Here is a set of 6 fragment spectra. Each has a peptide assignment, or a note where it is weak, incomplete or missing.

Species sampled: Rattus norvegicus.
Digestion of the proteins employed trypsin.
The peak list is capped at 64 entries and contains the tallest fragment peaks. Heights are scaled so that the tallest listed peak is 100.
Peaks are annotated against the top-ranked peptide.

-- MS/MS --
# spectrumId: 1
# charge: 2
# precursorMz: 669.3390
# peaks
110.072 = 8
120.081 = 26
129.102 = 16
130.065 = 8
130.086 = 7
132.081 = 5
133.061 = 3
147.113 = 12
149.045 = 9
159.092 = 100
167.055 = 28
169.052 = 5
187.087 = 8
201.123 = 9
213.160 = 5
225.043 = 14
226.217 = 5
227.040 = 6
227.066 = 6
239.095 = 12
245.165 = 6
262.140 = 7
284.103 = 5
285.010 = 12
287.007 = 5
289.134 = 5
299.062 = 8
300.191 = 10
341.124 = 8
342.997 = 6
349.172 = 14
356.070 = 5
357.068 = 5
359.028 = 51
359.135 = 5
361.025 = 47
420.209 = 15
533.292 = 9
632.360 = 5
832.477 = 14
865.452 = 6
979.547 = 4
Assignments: y1 at 147.113; y2 at 262.140; y3 at 349.172; y4 at 420.209; y5 at 533.292; y6 at 632.360; y8 at 832.477; y9 at 979.547; b3 at 359.135; y1-H2O at 129.102; y1-NH3 at 130.086; b3-H2O at 341.124; SI internal at 201.123; IV internal at 213.160; SIV internal at 300.191; imm. F at 120.081; imm. W at 159.092
Suggested sequence: GDWFSIVLASDK (firm)
Calculated monoisotopic mass: 1336.6663 Da
Explained intensity: 49%
Bonds covered: 8 of 11
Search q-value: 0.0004

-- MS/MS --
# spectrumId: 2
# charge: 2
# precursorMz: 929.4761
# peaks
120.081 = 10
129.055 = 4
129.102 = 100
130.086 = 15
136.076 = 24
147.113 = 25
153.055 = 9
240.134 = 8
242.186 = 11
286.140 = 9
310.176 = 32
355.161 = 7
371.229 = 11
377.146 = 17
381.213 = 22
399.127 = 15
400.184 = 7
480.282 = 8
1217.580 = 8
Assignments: y1 at 147.113; y2 at 310.176; y3 at 381.213; y4 at 480.282; y10 at 1217.580; b2 at 242.186; b3 at 371.229; y1-H2O at 129.102; y1-NH3 at 130.086; ENGV internal at 400.184; imm. F at 120.081; imm. Y at 136.076
Suggested sequence: IKENGVC[Carbamidomethyl]TEFSLVAYK (good)
Calculated monoisotopic mass: 1856.9342 Da
Explained intensity: 80%
Bonds covered: 7 of 15
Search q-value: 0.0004

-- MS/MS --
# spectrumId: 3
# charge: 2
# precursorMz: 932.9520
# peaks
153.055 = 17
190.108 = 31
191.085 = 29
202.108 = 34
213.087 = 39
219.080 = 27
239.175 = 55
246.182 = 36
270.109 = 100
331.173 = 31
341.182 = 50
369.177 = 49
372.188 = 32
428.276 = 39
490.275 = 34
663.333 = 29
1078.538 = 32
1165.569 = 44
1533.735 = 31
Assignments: y2 at 246.182; y6 at 663.333; y10 at 1078.538; y11 at 1165.569; y15 at 1533.735; b2 at 219.080; a2 at 191.085; PDG internal at 270.109; PDGV internal at 369.177
Suggested sequence: MSIPDGVSSNTLTNSDVK (good)
Calculated monoisotopic mass: 1863.8884 Da
Explained intensity: 51%
Bonds covered: 6 of 17
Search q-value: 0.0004

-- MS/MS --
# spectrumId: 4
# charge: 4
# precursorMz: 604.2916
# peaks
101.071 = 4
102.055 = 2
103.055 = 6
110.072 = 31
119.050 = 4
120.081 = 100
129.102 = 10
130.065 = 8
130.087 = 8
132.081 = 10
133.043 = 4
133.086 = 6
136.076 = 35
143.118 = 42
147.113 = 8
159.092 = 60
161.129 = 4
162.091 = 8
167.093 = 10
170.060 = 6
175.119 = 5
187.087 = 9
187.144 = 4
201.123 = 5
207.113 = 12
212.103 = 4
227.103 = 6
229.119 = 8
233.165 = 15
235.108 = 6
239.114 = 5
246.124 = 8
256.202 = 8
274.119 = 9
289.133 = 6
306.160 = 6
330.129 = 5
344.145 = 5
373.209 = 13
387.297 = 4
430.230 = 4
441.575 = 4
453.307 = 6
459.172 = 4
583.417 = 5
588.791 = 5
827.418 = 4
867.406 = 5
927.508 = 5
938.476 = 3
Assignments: y1 at 147.113; y3 at 373.209; y8 at 938.476; y10^2 at 588.791; y15^2 at 867.406; b2 at 235.108; y1-H2O at 129.102; y1-NH3 at 130.087; a2 at 207.113; ID-CO internal at 201.123; PE internal at 227.103; ID internal at 229.119; HT internal at 239.114; SW-CO internal at 246.124; SW internal at 274.119; DDV internal at 330.129; IDD internal at 344.145; DDVE internal at 459.172; imm. Q at 101.071; imm. E at 102.055; imm. H at 110.072; imm. F at 120.081; imm. W at 159.092
Suggested sequence: FSWFIDDVEVHTAQTH[Carbamidomethyl]APEK (speculative) or FSWFIDDVEVH[Carbamidomethyl]TAQTHAPEK (speculative)

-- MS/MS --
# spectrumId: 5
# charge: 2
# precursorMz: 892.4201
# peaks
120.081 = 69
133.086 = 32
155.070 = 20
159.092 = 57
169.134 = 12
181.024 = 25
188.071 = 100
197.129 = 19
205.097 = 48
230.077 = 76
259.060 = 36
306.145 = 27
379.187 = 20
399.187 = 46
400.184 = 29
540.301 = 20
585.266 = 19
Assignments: y1 at 205.097; y2 at 306.145; b2 at 230.077; b4 at 400.184; PV-CO internal at 169.134; PV internal at 197.129; PVSD internal at 399.187; PVSDW internal at 585.266; imm. F at 120.081; imm. W at 159.092
Suggested sequence: DNLGFPVSDWLFSTW (good)
Calculated monoisotopic mass: 1782.8253 Da
Explained intensity: 61%
Bonds covered: 4 of 14
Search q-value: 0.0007

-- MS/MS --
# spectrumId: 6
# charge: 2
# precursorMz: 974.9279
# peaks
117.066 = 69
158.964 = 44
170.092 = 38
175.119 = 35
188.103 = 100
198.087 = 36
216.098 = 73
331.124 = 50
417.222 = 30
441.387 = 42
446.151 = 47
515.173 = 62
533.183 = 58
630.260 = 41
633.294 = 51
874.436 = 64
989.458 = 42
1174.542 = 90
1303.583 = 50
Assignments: y1 at 175.119; y3 at 417.222; y5 at 633.294; y7 at 874.436; y8 at 989.458; y10 at 1174.542; y11 at 1303.583; b2 at 216.098; b3 at 331.124; b4 at 446.151; b5 at 533.183; b2-H2O at 198.087; b5-H2O at 515.173; a1 at 117.066; a2 at 188.103
Suggested sequence: [Carbamidomethyl]-SADDSLEGQDLQSENQR (fair)